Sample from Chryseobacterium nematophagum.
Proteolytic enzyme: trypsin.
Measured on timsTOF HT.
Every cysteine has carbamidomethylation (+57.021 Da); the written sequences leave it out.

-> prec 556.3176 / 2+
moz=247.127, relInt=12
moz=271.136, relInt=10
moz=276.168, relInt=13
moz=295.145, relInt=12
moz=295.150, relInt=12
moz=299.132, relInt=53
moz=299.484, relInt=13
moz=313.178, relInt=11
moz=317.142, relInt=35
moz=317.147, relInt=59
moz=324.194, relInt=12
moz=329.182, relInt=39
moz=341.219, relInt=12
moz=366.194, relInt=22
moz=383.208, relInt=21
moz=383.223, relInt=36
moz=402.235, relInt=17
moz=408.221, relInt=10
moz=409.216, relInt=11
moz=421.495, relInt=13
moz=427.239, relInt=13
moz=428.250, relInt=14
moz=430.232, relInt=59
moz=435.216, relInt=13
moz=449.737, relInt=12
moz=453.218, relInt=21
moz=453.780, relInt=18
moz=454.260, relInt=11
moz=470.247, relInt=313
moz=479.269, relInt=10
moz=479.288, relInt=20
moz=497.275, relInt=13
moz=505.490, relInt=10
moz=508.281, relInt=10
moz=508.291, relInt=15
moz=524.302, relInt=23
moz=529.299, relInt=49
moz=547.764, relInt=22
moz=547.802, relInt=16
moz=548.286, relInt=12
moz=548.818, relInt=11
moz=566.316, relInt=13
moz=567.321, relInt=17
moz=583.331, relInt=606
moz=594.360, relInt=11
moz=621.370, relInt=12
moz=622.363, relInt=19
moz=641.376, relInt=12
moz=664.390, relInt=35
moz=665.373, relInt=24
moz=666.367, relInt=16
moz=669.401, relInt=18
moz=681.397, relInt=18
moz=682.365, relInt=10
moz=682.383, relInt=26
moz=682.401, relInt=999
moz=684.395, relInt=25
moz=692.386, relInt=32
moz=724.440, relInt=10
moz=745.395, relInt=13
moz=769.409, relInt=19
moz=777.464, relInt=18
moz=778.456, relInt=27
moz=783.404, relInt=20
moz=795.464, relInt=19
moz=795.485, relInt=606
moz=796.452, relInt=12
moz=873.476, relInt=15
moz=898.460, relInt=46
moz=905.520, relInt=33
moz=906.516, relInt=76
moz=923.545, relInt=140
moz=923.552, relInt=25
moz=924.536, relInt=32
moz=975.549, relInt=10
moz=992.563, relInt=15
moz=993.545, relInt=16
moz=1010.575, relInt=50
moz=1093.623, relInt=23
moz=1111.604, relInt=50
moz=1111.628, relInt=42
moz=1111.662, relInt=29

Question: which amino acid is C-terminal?
Arginine, symbol R.

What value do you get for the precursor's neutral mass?
(m/z − 1.00728) × 2 = 1110.621 Da.

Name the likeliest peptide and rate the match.
TSQIVISAHR
How sure: very strong
Also possible: none

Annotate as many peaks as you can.
682.40 [y6]; 583.33 [y5]; 795.49 [y7]; 470.25 [y4]; 923.55 [y8]; 906.52 [y8-NH3]; 317.15 [b3]; 430.23 [b4]; 1010.58 [y9]; 529.30 [b5]; 1111.63 [parent]; 329.18 [int SQI]; 664.39 [y6-H2O]; 778.46 [y7-NH3]; 665.37 [y6-NH3]; 453.22 [y4-NH3]; 402.24 [a4]; 993.55 [y9-NH3]; 547.80 [parent-NH3^2]; 992.56 [y9-H2O]; 428.25 [int SQIV]; 497.28 [y9-NH3^2]; 295.15 [y2-NH3]; 341.22 [int QIV]

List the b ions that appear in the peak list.
b3, b4 and b5.